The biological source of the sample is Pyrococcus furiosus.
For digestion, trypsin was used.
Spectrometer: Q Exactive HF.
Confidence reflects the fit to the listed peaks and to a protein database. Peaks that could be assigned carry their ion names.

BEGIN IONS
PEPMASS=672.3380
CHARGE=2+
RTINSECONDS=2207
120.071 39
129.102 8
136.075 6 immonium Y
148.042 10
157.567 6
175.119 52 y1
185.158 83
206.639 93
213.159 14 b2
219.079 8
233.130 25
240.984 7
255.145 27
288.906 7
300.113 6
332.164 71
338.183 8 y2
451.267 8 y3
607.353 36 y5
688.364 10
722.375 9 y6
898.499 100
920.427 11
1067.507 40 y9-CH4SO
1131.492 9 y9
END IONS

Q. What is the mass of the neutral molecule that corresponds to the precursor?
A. 1342.661 Da [(m/z − 1.00728) × 2].

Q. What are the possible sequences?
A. IVFDM(+15.99)DGVLYR
Confidence: confident, 99%

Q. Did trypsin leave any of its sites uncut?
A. No.

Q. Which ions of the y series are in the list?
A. y1, y2, y3, y5, y6 and y9.